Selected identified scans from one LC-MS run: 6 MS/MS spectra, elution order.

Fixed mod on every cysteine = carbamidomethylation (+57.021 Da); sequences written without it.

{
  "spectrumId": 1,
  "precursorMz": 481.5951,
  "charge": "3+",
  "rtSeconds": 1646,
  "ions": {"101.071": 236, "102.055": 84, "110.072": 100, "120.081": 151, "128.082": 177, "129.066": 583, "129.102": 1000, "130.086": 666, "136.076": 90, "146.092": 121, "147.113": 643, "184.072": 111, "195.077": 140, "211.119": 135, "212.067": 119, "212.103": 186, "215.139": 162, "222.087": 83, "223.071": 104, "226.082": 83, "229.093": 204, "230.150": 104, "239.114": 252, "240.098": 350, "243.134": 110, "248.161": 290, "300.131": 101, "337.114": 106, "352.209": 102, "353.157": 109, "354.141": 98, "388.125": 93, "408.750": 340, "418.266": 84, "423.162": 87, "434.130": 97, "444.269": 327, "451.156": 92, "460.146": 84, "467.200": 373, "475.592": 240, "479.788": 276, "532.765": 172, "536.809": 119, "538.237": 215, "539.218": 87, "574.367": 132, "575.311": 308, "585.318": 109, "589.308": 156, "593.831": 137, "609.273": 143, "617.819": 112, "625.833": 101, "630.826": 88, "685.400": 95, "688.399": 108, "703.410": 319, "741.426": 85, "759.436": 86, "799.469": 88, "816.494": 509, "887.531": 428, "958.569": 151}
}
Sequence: QQNNAALERGLTK - confident, 99%
Interpreted peaks:
101.071: a1
102.055: imm. E
129.102: y1-H2O
130.086: y1-NH3
147.113: y1
215.139: internal-LT
229.093: internal-NN
230.150: y2-H2O
239.114: b2-H2O
240.098: b2-NH3
243.134: internal-LE
248.161: y2
300.131: internal-NNA
352.209: y6++
353.157: b3-H2O
354.141: b3-NH3
408.750: y7++
418.266: y4
444.269: y8++
467.200: b4-H2O
475.592: p-H2O+++
479.788: y9++
532.765: b10-H2O++
536.809: y10++
538.237: b5-H2O
539.218: b5-NH3
574.367: y5
585.318: y11-NH3++
589.308: b11-H2O++
593.831: y11++
609.273: b6-H2O
685.400: y6-H2O
703.410: y6
799.469: y7-NH3
816.494: y7
887.531: y8
958.569: y9

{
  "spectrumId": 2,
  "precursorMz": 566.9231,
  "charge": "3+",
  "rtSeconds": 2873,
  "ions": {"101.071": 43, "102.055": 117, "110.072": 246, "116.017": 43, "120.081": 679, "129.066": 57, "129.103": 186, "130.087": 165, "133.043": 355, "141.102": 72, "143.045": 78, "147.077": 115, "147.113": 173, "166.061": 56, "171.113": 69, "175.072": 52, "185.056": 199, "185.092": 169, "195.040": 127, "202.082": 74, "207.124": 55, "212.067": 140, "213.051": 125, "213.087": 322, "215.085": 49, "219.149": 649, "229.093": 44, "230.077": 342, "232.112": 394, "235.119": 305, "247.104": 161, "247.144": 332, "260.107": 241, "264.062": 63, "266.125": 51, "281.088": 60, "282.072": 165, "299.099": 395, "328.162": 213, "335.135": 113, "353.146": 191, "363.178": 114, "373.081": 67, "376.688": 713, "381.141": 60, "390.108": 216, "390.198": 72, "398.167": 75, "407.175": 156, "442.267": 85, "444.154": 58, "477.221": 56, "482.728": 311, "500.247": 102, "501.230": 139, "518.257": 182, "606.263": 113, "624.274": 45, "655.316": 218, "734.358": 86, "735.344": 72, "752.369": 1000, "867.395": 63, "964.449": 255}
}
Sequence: DNCVFVPDPHQNEK - confident, 99%
Interpreted peaks:
101.071: imm. Q
102.055: imm. E
110.072: imm. H
120.081: imm. F
129.103: y1-H2O
130.087: y1-NH3
133.043: imm. C(cam)
147.113: y1
185.092: internal-PD-CO
202.082: a2
207.124: internal-PH-CO
212.067: b2-H2O
213.051: b2-NH3
213.087: internal-PD
219.149: internal-VF-CO
230.077: b2
232.112: internal-CV-CO
235.119: internal-PH
247.144: internal-VF
260.107: internal-CV
266.125: internal-HQ
328.162: y5++
363.178: internal-PHQ
373.081: b3-NH3
376.688: y6++
390.108: b3
390.198: y3
407.175: internal-CVF
477.221: internal-PHQN
482.728: y8++
500.247: y4-H2O
501.230: y4-NH3
518.257: y4
606.263: internal-PHQNE
655.316: y5
734.358: y6-H2O
735.344: y12++
752.369: y6
867.395: y7
964.449: y8

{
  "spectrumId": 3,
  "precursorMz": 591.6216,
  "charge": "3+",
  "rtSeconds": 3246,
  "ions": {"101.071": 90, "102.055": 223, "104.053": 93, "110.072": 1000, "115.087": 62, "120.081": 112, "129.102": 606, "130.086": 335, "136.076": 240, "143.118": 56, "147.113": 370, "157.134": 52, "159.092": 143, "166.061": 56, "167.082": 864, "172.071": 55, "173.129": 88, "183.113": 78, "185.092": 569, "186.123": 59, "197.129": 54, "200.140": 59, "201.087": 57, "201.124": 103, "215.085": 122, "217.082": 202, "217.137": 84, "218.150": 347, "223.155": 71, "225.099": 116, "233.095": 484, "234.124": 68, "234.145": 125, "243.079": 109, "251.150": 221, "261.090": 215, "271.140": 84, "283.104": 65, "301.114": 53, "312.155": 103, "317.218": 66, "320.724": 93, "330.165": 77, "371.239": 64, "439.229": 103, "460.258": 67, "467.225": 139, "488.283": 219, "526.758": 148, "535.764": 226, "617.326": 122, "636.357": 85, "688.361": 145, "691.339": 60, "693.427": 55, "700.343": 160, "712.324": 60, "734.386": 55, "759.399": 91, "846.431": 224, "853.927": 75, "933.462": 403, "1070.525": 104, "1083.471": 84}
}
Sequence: EMISELHSSAAEGNVAK - confident, 99%
Interpreted peaks:
102.055: a1
104.053: imm. M
110.072: imm. H
129.102: y1-H2O
130.086: y1-NH3
147.113: y1
172.071: internal-GN
200.140: y2-H2O
201.087: internal-AE
201.124: y2-NH3
217.082: internal-SE
218.150: y2
223.155: internal-LH-CO
225.099: internal-HS
233.095: a2
243.079: b2-H2O
251.150: internal-LH
261.090: b2
271.140: internal-GNV
283.104: internal-EGN-H2O
301.114: internal-EGN
312.155: internal-ISE-H2O
317.218: y3
330.165: internal-ISE
467.225: internal-SELH
488.283: y5
526.758: y11-H2O++
535.764: y11++
617.326: y6
688.361: y7
691.339: y14-H2O++
700.343: y14++
759.399: y8
846.431: y9
933.462: y10
1070.525: y11

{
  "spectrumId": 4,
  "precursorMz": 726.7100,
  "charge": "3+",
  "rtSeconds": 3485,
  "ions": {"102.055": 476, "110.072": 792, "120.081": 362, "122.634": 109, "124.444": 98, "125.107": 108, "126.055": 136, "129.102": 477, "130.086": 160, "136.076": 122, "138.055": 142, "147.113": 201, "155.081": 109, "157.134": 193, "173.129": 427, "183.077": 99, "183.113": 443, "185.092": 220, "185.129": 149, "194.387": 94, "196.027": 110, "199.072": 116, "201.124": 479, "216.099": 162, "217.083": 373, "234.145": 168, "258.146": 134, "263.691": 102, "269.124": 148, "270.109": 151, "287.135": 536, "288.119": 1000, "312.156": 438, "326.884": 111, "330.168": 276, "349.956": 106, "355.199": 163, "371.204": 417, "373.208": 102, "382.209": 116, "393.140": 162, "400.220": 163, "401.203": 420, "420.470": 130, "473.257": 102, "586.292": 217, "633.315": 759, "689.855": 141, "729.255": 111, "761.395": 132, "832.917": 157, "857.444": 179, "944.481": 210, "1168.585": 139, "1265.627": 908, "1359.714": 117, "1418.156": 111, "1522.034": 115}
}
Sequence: LSEALGSAALPSHSSAISQHSK - confident, 99%
Interpreted peaks:
102.055: imm. E
110.072: imm. H
129.102: y1-H2O
130.086: y1-NH3
147.113: y1
157.134: internal-AL-CO
173.129: a2
183.113: b2-H2O
185.092: internal-PS
185.129: internal-AL
199.072: internal-SE-H2O
201.124: b2
216.099: internal-SQ
217.083: internal-SE
234.145: y2
258.146: internal-LGS
270.109: internal-SEA-H2O
287.135: internal-GSAA
288.119: internal-SEA
312.156: b3-H2O
330.168: b3
371.204: y3
373.208: a4
400.220: internal-AISQ
401.203: b4
586.292: y5
633.315: y12++
689.855: y13++
832.917: y17++
857.444: y8
944.481: y9
1168.585: y11
1265.627: y12

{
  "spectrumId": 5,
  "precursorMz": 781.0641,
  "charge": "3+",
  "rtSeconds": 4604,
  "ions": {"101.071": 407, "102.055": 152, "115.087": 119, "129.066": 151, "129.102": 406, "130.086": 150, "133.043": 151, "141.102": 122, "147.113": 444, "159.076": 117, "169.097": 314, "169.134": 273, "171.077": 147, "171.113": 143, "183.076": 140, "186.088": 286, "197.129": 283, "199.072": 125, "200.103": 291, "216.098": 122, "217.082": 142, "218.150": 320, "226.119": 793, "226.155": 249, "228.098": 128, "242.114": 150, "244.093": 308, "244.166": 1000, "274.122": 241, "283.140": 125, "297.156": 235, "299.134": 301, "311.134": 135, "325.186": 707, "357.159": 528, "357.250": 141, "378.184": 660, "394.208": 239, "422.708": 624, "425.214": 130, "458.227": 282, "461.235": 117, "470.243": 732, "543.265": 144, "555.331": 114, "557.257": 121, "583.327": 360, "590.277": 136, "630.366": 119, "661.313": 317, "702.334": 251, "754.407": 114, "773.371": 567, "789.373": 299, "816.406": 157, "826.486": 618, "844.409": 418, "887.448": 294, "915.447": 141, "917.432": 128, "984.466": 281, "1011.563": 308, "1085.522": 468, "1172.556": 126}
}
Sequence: RMQQASAAASEAQGQPVCLLPK - fairly confident, 90%
Interpreted peaks:
101.071: imm. Q
102.055: imm. E
129.102: y1-H2O
130.086: y1-NH3
133.043: imm. C(cam)
147.113: y1
226.155: y2-H2O
244.166: y2
283.140: internal-GQP
325.186: internal-QPV
357.159: internal-PVC
357.250: y3
378.184: b7-H2O++
422.708: b8++
458.227: b9++
470.243: internal-PVCL
557.257: b11-H2O++
583.327: internal-PVCLL
630.366: y5
702.334: b6
773.371: b7
826.486: y7
844.409: b8
887.448: a9
915.447: b9
984.466: b10-H2O
1011.563: y9

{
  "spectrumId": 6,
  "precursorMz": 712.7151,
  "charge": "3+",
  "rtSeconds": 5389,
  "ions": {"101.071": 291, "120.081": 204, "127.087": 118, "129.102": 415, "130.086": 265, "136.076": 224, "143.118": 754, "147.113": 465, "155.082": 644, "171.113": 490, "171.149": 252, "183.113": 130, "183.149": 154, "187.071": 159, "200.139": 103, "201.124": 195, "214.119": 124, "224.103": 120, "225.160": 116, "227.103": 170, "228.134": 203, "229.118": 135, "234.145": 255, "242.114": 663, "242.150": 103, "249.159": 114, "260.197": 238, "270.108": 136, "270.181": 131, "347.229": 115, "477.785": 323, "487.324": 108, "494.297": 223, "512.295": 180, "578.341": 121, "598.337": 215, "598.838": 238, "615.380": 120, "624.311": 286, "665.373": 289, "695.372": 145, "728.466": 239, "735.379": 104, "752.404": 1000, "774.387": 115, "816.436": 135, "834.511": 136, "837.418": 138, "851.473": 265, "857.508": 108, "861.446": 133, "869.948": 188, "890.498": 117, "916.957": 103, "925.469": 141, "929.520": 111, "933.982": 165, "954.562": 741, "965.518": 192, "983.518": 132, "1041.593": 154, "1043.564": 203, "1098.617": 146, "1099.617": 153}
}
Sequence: GLVQFRDLNQNVSSFQRK - confident, 99%
Interpreted peaks:
101.071: imm. Q
120.081: imm. F
129.102: y1-H2O
130.086: y1-NH3
143.118: a2
147.113: y1
171.113: b2
270.181: b3
578.341: y4
665.373: y5
735.379: y6-NH3
752.404: y6
816.436: b7
851.473: y7
861.446: y14-NH3++
869.948: y14++
925.469: y15-NH3++
929.520: b8
933.982: y15++
965.518: y8
983.518: y16++
1043.564: b9

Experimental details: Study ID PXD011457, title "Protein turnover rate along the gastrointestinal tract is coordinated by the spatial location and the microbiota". Species: Mus musculus. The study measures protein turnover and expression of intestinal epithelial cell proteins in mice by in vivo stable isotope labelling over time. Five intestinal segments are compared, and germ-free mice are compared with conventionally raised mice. Experimental condition: fraction: SAX fraction pH 11. Protease: trypsin. Fragmentation was carried out by HCD.